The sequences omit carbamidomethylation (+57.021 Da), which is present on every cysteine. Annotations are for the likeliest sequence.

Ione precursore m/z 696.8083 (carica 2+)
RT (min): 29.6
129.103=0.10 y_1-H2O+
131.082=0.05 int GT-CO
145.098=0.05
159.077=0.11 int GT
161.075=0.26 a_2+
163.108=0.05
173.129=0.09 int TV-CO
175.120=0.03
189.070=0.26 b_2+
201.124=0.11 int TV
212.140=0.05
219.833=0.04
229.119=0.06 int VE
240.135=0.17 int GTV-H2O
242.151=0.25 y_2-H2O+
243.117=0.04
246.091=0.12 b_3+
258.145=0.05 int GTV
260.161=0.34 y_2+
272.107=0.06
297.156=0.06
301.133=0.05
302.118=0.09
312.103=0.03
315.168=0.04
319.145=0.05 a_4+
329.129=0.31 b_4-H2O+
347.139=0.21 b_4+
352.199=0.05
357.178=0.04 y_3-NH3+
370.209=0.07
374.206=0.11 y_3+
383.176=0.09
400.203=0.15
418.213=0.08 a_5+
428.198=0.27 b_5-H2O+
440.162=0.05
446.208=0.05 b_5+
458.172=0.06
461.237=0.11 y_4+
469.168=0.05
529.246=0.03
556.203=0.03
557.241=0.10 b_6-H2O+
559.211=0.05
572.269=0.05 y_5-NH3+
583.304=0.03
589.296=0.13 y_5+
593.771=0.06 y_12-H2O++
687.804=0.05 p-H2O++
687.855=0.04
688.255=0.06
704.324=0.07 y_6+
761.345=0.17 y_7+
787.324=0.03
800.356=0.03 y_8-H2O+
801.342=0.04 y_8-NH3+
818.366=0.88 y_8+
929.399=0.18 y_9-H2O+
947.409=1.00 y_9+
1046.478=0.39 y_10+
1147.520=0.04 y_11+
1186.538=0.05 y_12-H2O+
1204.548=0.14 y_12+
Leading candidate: GMGTVEGGDQSNP[+15.9949]K
Posterior probability: 0.75
Other possibilities: something else (0.25)
Neutral mass: 1391.602 Da

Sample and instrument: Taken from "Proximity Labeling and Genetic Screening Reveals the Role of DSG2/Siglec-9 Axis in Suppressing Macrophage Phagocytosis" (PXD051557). Sample origin: Homo sapiens. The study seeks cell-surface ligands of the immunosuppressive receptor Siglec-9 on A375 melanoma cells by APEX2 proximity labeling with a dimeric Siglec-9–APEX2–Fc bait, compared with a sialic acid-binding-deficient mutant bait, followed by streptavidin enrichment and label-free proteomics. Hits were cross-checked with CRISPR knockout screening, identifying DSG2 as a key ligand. Sample details: strain: A375 melanoma cell line; material: cells; extract: streptavidin enrichment of biotinylated proteins. Digestion enzyme: trypsin. Note that the data were acquired on Q Exactive with HCD fragmentation.